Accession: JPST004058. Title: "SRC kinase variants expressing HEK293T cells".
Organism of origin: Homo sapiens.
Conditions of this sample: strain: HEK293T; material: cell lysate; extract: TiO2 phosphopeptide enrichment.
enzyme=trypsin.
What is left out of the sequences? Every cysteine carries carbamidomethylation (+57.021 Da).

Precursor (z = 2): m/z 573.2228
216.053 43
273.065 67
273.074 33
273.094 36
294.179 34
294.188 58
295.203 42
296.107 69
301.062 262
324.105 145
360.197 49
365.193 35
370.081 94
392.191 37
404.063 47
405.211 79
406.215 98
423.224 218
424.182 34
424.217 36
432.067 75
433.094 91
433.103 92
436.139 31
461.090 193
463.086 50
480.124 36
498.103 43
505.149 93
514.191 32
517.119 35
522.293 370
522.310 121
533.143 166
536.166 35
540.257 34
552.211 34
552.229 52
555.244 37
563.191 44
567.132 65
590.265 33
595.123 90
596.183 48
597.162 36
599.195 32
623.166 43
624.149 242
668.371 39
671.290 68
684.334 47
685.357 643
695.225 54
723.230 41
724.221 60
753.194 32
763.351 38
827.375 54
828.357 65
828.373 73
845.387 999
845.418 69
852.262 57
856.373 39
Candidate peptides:
1. GY[Phospho]CYVEFK - almost certain
Modified residues: phosphorylation on Y2
Molecular formula: C50H69N10O17PS
Monoisotopic mass: 1144.4300 Da
Bonds covered: 5 of 7
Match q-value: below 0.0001
Taxon: Homo sapiens
Order taken from the database: G1-Y2, F7-K8
Fragment annotation:
y(6): 845.387
y(5): 685.357
y(4): 522.293
b(2): 301.062
b(4): 624.149
y(3): 423.224
b(3): 461.090
internal-CY: 324.105
a(3): 433.094
y(3)-H2O: 405.211
internal-CY-CO: 296.107
a(2): 273.065
internal-Y[Phospho]CY: 567.132
y(6)-NH3: 828.357
b(6): 852.262
y(6)-H2O: 827.375
a(5): 695.225
b(5): 723.230
y(2): 294.179
internal-CYVE: 552.211